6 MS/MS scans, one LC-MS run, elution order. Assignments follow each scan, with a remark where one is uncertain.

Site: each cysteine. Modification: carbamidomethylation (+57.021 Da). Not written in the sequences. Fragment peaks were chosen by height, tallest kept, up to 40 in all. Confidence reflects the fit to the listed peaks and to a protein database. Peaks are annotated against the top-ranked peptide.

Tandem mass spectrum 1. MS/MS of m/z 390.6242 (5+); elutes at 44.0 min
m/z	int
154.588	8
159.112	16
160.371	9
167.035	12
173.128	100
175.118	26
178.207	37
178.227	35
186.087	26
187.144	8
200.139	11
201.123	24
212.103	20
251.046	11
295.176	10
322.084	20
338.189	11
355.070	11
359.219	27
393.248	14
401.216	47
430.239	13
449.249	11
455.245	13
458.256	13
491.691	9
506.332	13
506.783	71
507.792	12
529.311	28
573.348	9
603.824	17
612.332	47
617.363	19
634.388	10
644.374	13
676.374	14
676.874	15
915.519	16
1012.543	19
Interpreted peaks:
| m/z | ion |
|---|---|
| 159.112 | a2 |
| 175.118 | y1 |
| 338.189 | y8(3+) |
| 401.216 | y3 |
| 449.249 | y7-18(2+) |
| 458.256 | y7(2+) |
| 506.783 | y8(2+) |
| 529.311 | y4 |
| 603.824 | y10-17(2+) |
| 612.332 | y10(2+) |
| 676.374 | y11(2+) |
| 676.874 | y11(2+)+i |
| 915.519 | y7 |
| 1012.543 | y8 |
Best match: VSLANLKPNPGSK[GG]KPER
Certainty: 0.85
Formula: C84H145N27O26; Source protein: Large ribosomal subunit protein uL15m (MRPL15, Q9P015); Observed mass: 1948.085 Da

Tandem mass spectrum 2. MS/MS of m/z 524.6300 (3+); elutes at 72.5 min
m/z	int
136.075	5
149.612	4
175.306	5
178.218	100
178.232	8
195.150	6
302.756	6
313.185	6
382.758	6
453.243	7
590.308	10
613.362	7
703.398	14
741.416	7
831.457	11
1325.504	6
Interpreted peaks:
| m/z | ion |
|---|---|
| 590.308 | y5 |
| 613.362 | b5 |
| 703.398 | y6 |
| 741.416 | b6 |
| 831.457 | y7 |
Best match: GK[GG]SLLQQLENVTK
Certainty: 0.90
Formula: C67H118N20O23; Source protein: E3 ubiquitin-protein ligase TRIM33 (TRIM33, Q9UPN9); Observed mass: 1570.868 Da

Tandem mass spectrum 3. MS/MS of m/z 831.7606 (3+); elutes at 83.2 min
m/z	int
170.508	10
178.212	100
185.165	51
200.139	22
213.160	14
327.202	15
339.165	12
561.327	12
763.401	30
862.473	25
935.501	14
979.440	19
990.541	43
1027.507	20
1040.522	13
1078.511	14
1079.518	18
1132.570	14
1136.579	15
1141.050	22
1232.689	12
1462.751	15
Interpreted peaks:
| m/z | ion |
|---|---|
| 185.165 | a2 |
| 213.160 | b2 |
| 327.202 | b3 |
| 561.327 | y5 |
| 763.401 | y7 |
| 862.473 | y8 |
| 990.541 | y10 |
| 1027.507 | y18(2+) |
| 1132.570 | b10 |
| 1141.050 | y20(2+) |
| 1232.689 | y11 |
| 1462.751 | y13 |
Best match: VINLNDNTFTEK[GG]GAVAMAETLK
Certainty: 0.90
Formula: C107H177N29O37S; Source protein: Ran GTPase-activating protein 1 (RANGAP1, P46060); Observed mass: 2492.260 Da

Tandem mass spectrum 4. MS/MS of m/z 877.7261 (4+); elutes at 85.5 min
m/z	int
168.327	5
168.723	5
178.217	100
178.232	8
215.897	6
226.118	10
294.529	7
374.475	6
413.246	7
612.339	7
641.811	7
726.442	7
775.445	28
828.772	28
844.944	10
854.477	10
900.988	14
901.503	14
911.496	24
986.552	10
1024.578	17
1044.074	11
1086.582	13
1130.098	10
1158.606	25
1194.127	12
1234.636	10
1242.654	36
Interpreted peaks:
| m/z | ion |
|---|---|
| 226.118 | internal PAG |
| 413.246 | b3 |
| 612.339 | b5 |
| 775.445 | y6 |
| 828.772 | y23(3+) |
| 900.988 | y15(2+) |
| 911.496 | b8 |
| 1024.578 | b9 |
| 1086.582 | y19(2+) |
| 1130.098 | y20(2+) |
| 1158.606 | y21(2+) |
| 1194.127 | y22(2+) |
| 1242.654 | y23(2+) |
Best match: AVK[GG]AQIADLPAGSSGNILVELDEAQKPYLVQR
Certainty: 0.90
Formula: C154H255N43O50; Source protein: TATA-binding protein-associated factor 172 (BTAF1, O14981); Observed mass: 3506.875 Da

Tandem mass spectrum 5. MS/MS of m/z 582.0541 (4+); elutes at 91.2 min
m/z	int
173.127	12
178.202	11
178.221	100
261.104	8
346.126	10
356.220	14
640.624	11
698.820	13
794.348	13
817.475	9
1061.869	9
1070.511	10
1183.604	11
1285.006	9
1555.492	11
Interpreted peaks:
| m/z | ion |
|---|---|
| 173.127 | a2 |
| 794.348 | y6 |
| 1070.511 | y8 |
| 1183.604 | y9 |
Best match: SILNK[GG]FIPDIYIYTDHMK
Certainty: 0.60
Observed mass: 2324.187 Da

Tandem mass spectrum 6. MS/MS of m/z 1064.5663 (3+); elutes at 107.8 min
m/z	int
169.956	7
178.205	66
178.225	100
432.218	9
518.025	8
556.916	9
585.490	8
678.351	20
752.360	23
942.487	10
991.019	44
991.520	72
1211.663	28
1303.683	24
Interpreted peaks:
| m/z | ion |
|---|---|
| 752.360 | y6 |
| 942.487 | y17(2+) |
| 991.019 | y18(2+) |
| 991.520 | y18(2+)+i |
| 1211.663 | b11 |
| 1303.683 | y11 |
Best match: K[GG]LAASVLDALDPPGPTLDPLDLLPYSETR
Certainty: 0.60
Observed mass: 3190.677 Da

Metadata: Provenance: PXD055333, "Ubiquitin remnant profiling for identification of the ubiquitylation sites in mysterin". Species: Homo sapiens. Conditions of this sample: strain: HEK293T; material: cells; genotype: mysterin RING finger mutant (H4014N) overexpression; extract: K-ε-GG ubiquitin remnant peptide enrichment. Digestion of the proteins employed trypsin. Mass spectrometer: Orbitrap Fusion Lumos. Fragmentation method: HCD.